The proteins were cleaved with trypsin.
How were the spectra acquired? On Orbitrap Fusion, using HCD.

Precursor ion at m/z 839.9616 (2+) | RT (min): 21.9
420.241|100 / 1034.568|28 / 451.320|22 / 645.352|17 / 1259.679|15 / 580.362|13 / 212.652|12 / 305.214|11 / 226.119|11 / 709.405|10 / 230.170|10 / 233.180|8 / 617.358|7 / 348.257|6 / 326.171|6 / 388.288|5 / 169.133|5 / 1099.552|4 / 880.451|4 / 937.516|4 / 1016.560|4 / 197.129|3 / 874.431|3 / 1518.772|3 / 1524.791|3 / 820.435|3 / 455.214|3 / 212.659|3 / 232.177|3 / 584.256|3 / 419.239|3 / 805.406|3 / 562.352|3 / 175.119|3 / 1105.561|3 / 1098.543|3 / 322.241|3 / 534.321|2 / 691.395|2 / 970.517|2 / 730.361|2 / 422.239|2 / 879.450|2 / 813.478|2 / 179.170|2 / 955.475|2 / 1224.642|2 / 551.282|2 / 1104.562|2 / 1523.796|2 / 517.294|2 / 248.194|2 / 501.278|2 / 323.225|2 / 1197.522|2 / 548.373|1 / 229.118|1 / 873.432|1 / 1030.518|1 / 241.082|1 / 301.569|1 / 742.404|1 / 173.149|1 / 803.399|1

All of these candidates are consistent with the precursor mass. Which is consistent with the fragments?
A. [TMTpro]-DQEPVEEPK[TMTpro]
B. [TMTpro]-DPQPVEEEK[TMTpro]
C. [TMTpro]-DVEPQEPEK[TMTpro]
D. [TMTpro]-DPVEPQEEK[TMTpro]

Answer: B
Compare the matched b and y ions: 4 for A, 12 for B, 5 for C and 9 for D.

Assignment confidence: 99%
Peak annotations:
169.133 internal PV-CO
197.129 internal PV
226.119 internal PQ
229.118 internal VE
305.214 intact tag
326.171 internal PVE
420.241 b1
422.239 internal PQPV
451.320 y1
455.214 internal PVEE
517.294 b2
551.282 internal PQPVE
562.352 y2-H2O
580.362 y2
584.256 internal PVEEE
617.358 a3
645.352 b3
691.395 y3-H2O
709.405 y3
742.404 b4
820.435 y4-H2O
937.516 y5
970.517 b6
1016.560 y6-H2O
1034.568 y6
1099.552 b7
1259.679 y8